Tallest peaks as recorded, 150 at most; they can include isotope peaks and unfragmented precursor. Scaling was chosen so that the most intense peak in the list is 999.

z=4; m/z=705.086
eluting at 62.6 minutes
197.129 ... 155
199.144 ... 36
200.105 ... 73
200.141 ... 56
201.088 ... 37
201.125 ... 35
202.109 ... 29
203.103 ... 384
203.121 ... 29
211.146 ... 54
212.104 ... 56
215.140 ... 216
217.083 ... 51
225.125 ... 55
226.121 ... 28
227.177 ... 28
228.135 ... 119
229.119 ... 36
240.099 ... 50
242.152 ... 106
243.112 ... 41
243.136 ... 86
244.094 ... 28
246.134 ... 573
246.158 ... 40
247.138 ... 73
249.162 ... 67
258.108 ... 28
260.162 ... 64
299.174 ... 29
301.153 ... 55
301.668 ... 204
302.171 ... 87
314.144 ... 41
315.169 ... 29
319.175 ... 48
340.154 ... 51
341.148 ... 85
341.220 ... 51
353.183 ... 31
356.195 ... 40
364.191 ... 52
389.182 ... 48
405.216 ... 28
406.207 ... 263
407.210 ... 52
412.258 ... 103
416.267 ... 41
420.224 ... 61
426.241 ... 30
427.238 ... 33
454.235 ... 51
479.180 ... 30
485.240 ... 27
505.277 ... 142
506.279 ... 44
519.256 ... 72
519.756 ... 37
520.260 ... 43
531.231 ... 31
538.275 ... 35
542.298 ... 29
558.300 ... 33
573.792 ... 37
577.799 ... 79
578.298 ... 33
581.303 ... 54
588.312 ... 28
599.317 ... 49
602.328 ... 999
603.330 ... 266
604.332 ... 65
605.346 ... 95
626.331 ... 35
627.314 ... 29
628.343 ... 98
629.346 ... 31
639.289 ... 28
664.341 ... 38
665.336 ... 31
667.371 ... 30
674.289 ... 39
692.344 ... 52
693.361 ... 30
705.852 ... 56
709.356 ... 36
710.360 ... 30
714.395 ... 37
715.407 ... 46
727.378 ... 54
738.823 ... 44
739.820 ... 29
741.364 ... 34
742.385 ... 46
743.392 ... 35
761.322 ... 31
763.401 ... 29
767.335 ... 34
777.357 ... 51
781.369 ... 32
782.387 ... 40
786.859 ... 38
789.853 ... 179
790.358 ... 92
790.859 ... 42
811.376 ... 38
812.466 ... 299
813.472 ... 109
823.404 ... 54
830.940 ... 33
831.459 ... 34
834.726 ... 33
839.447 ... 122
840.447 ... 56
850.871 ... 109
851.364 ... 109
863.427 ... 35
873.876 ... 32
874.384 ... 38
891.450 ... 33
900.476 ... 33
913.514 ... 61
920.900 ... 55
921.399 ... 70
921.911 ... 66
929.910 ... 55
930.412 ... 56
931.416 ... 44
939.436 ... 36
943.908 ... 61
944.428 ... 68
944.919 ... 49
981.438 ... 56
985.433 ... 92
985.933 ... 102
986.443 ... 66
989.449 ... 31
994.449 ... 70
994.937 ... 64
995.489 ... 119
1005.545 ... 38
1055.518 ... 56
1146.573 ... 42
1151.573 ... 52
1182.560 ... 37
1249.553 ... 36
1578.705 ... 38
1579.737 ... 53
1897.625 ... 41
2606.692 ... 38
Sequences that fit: {"EIDVGDWHSNLAHDEWTPLPVSGSR": "fairly high, 90%"}
Elemental formula: C124H181N35O41; Monoisotopic mass: 2816.3154 Da; Cleavages seen: 8 of 24; Measured neutral mass: 2816.315 Da
Labelled peaks:
  215.140 a2+
  225.125 b2-H2O+
  243.136 b2+
  299.174 int. NLA
  301.668 y6++
  302.171 y6++ iso1
  315.169 int. SNL
  319.175 y3+
  340.154 b3-H2O+
  389.182 y4-NH3+
  406.207 y4+
  407.210 y4+ iso1
  505.277 y5+
  506.279 y5+ iso1
  602.328 y6+
  603.330 y6+ iso1
  604.332 y6+ iso2
  715.407 y7+
  812.466 y8+
  813.472 y8+ iso1
  850.871 b15-H2O++
  913.514 y9+
  943.908 b16-H2O++
  994.937 b17-NH3++
  1249.553 b11-NH3+

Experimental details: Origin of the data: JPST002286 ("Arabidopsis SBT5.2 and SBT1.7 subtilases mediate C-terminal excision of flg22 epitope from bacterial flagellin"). Conditions of this sample: organism: Arabidopsis thaliana; strain: Columbia; material: submerged culture medium; genotype: wild type; medium: B5 liquid medium with 1% sucrose; extract: Lys-C/trypsin digest. Protein digestion was performed with trypsin. Mass spectrometer: Q Exactive. Fragmentation method: HCD.